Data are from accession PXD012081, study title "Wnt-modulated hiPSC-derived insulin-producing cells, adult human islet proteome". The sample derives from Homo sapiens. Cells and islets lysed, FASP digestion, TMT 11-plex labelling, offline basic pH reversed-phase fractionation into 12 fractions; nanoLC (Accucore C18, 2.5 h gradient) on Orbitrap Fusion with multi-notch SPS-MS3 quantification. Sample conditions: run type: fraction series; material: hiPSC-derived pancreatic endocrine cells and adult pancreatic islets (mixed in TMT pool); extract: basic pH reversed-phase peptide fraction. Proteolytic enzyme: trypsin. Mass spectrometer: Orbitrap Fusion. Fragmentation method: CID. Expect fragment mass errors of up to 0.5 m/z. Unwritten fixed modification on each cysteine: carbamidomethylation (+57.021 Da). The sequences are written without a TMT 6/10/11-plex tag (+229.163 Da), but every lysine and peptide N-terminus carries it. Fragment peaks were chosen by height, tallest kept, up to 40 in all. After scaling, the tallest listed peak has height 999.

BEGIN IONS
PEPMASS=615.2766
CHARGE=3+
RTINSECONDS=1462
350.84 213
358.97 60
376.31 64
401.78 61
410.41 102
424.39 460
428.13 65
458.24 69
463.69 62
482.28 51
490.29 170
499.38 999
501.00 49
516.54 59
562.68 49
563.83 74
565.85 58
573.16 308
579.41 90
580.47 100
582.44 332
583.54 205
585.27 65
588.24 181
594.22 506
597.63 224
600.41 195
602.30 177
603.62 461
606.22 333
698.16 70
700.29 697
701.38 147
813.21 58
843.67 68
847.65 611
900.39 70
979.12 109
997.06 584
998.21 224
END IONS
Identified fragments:
y3 +CM[Oxidation]R: 482.28
y5 +SE: 698.16
y6 +D: 813.21
y7 +S: 900.39
y8 +P: 997.06
y8++: 499.38
y9++ +F: 573.16
b1 +E: 358.97
b2 +V: 458.24
b4 +NQ: 700.29
b4++: 350.84
b5++ +F: 424.39
b7++ +PS: 516.54
y8-H2O++: 490.29
y9-H2O++: 563.83
b6-H2O++: 463.69
b4 iso1: 701.38
y8 iso1: 998.21
Possible sequences:
#1 EVNQFPSDSECM[Oxidation]R: 99%
Mods: oxidation on M12
Elemental formula: C72[13C]4H119N20[15N]O28S2
Theoretical neutral mass: 1842.8079 Da
Mass error: +0.0 ppm
Share of listed intensity explained: 52%
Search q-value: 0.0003
Neutral mass: 1842.808 Da